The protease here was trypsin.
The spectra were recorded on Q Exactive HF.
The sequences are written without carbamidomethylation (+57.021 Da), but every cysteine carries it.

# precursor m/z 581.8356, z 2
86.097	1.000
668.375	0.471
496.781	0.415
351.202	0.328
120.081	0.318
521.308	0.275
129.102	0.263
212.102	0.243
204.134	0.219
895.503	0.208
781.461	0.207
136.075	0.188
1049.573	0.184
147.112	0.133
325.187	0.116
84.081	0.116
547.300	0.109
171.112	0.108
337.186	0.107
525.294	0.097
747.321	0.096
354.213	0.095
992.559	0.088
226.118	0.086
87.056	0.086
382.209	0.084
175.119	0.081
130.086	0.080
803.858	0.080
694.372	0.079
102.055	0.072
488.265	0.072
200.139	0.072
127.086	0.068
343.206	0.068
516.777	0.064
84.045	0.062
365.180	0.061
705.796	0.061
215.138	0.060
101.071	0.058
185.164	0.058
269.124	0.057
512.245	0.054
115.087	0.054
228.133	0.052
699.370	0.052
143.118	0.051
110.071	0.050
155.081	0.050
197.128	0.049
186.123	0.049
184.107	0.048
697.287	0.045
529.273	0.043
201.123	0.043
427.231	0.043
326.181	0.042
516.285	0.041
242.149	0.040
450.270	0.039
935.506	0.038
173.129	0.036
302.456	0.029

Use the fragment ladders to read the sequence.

The precursor, m/z 581.8356 with charge state 2+, has neutral mass 1161.657 Da.

y ladder (C-terminus first), start = water + proton (19.018):
y1 147.112: +128.094 = K
y2 204.134: +57.022 = G
y3 351.202: +147.068 = F
y5 521.308: +170.106 = possibly A + V, or G + L/I
y6 668.375: +147.067 = F
y7 781.461: +113.086 = L/I
y8 895.503: +114.042 = N
y9 992.559: +97.056 = P
y10 1049.573: +57.014 = G
Last y ion to whole peptide (MH+): 113.09 = L/I

b ladder as read from the N-terminus, with a proton (1.007) as the base:
b2 171.112: +170.105 = possibly A + V, or G + L/I
b4 382.209: +211.097 = possibly N + P

Putting the steps together: LGPNLF[170.106 Da]FGK. This is not a full sequence. I and L are not distinguished.

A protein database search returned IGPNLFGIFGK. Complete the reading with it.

Gap 170.106 -> GI (170.106)
The whole peptide comes to 1161.655 Da, against 1161.657 measured.

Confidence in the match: 0.99
Peak identities:
- 84.08: K-NH3 immonium
- 86.10: L/I immonium
- 87.06: N immonium
- 120.08: F immonium
- 127.09: int(GP-CO)
- 129.10: y(1)-H2O
- 130.09: y(1)-NH3
- 143.12: a(2)
- 147.11: y(1)
- 155.08: int(GP)
- 171.11: b(2)
- 184.11: int(PN-CO)
- 186.12: y(2)-H2O
- 200.14: int(NL-CO)
- 204.13: y(2)
- 212.10: int(PN)
- 228.13: int(NL)
- 269.12: int(GPN)
- 325.19: int(PNL)
- 326.18: y(6)-NH3^2
- 351.20: y(3)
- 354.21: a(4)
- 365.18: b(4)-NH3
- 382.21: b(4)
- 488.27: y(9)-NH3^2
- 496.78: y(9)^2
- 516.78: y(10)-NH3^2
- 521.31: y(5)
- 525.29: y(10)^2
- 529.27: int(PNLFG)
- 668.38: y(6)
- 781.46: y(7)
- 895.50: y(8)
- 992.56: y(9)
- 1049.57: y(10)